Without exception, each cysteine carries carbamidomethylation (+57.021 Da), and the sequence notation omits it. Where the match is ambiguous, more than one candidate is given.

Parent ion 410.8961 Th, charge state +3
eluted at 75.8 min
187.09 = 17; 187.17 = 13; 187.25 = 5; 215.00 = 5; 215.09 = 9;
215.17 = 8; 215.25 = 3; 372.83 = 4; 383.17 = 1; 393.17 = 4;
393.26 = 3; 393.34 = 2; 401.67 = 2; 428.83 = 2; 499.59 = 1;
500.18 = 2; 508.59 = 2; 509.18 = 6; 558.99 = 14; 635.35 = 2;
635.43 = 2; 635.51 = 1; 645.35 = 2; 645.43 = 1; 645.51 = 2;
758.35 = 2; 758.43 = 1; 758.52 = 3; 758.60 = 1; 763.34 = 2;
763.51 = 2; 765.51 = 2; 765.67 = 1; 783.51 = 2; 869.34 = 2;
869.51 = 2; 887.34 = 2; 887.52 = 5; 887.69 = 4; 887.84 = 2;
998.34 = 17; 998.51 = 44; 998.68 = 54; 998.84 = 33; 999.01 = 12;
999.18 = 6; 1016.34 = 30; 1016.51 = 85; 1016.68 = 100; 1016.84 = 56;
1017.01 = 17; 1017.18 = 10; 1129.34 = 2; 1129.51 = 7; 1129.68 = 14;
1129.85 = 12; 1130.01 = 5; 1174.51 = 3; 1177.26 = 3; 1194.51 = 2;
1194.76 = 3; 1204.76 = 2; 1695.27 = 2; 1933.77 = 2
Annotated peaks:
645.51,y(5)
758.52,y(6) +L
887.52,y(7) +E
1016.68,y(8) +E
509.18,y(8)^2
1129.68,y(9) +L
215.09,b(2) +TL
869.51,y(7)-H2O
187.09,a(2)
Proposed peptide: TLEELTLHFK 0.95
Modified residues: none
Elemental formula: C57H91N13O17
Calculated monoisotopic mass: 1229.6656 Da
Matched intensity: 24%
Cleavages seen: 5 of 9
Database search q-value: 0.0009
Source protein: Large ribosomal subunit protein bL9 (rplI, Q6MS27)
Residues: 71-80
Residues whose order the peaks leave open: T6-K10

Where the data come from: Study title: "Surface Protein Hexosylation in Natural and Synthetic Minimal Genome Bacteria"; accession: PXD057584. Species in the dataset: Mycoplasmoides genitalium G37 and Mycoplasma mycoides subsp. capri str. GM12. Experimental condition: strain: JCVI-Syn3A; material: membrane-enriched cell fraction; genotype: synthetic minimal genome; medium: SP4 medium with 3 mg/mL maltose; time: stationary phase; extract: trypsin/Lys-C digest, C18 cleanup. Digest: trypsin. Source instrument: LTQ Orbitrap Velos Pro. Fragment tolerance: 0.5 m/z.